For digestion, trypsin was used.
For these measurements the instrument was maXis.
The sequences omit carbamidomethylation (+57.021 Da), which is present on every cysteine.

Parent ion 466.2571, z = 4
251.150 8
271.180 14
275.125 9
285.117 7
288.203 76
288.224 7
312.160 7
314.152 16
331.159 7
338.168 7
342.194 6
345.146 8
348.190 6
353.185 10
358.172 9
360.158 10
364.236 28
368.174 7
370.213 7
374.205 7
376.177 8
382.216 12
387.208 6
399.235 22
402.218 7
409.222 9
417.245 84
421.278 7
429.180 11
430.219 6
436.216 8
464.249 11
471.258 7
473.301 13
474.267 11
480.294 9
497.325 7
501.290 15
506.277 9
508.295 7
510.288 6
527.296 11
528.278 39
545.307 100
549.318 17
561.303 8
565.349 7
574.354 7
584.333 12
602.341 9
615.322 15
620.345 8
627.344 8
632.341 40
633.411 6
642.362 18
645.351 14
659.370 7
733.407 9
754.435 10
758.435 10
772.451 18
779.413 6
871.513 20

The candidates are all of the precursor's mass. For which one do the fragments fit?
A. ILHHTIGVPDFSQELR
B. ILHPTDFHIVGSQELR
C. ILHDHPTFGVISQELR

A fits best. Per candidate, the matched b and y ions number 11 for A, 5 for B and 5 for C.

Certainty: very strong
Peak labels: 288.20 = y2 | 417.25 = y3 | 545.31 = y4 | 632.34 = y5 | 779.41 = y6 | 364.24 = b3 | 501.29 = b4 | 251.15 = b4++ | 602.34 = b5 | 772.45 = b7 | 871.51 = b8 | 271.18 = y2-NH3 | 399.24 = y3-H2O | 527.30 = y4-H2O | 528.28 = y4-NH3 | 584.33 = b5-H2O | 754.44 = b7-H2O | 473.30 = a4 | 275.13 = int. HH | 360.16 = int. PDF | 409.22 = int. HTIG